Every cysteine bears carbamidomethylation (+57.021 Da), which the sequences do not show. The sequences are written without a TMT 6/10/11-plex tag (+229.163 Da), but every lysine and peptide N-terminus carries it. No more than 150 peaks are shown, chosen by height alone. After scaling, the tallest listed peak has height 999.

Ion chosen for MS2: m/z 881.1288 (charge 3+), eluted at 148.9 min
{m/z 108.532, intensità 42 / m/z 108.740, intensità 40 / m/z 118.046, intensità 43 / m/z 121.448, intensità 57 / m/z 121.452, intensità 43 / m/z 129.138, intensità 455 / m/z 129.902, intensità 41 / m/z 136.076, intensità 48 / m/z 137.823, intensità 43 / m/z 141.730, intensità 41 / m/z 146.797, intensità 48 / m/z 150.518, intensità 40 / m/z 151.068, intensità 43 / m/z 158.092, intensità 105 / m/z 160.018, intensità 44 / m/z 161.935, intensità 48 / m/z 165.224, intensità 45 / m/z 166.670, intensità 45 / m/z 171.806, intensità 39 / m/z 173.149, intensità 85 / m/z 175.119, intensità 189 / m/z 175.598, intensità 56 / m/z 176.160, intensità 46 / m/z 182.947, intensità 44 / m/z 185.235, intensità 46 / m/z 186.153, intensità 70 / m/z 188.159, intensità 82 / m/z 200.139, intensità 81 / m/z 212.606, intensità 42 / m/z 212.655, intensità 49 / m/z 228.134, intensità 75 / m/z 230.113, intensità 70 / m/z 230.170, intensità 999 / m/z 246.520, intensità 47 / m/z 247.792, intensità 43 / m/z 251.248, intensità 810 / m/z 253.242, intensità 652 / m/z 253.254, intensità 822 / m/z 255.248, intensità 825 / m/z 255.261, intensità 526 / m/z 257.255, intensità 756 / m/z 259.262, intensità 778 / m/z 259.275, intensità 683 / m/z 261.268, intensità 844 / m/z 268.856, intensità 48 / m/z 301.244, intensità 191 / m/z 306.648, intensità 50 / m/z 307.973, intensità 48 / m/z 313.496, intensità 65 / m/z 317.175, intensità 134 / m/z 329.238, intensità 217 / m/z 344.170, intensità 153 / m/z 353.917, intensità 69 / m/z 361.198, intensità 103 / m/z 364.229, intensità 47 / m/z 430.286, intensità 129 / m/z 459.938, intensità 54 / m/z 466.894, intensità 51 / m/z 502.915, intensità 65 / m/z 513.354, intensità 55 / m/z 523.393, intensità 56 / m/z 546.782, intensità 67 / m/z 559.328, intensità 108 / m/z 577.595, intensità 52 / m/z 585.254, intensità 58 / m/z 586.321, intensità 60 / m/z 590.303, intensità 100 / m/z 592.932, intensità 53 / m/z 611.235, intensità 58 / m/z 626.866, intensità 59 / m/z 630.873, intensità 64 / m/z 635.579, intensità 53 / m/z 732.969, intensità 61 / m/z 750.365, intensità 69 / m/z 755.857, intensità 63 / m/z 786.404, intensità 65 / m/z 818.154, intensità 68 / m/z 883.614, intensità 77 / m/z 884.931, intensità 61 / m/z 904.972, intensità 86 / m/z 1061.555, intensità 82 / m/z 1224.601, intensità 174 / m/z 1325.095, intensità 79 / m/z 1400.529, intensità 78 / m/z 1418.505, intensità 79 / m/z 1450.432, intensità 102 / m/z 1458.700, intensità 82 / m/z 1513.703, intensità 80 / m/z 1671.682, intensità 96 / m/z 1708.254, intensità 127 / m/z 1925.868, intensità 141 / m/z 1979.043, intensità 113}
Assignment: VTEENKEEYINLMTQWR - 90%
Modified residues: only the fixed ones
Elemental formula: C111[13C]8H187N27[15N]2O36S
Intensity explained: 20%
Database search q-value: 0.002
From protein: E3 ubiquitin-protein ligase (MGAL_10B041534, A0A8B6GSM7)
Taxon: Mytilus galloprovincialis
Measured neutral mass: 2640.365 Da
Labelled peaks: reporter ion at 129.138, imm(Y) at 136.076, y1-17 at 158.092, y1 at 175.119, tag ion at 230.170, a1 at 301.244, b1 at 329.238, y2-17 at 344.170, y2 at 361.198, b2 at 430.286, b3 at 559.328, y4 at 590.303, y8 at 1061.555

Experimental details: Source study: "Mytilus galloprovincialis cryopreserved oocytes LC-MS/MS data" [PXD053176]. The sample is from Mytilus galloprovincialis. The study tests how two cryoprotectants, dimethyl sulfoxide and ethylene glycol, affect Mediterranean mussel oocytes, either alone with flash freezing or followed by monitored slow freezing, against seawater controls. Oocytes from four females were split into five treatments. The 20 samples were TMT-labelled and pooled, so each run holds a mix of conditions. Experimental condition: material: oocytes; multiplexed conditions: seawater control, DMSO 1.5 M, ethylene glycol 1.5 M, each cryoprotectant with flash freezing or monitored slow freezing; fraction: 6. Enzyme: trypsin. Which instrument? LTQ Orbitrap Elite.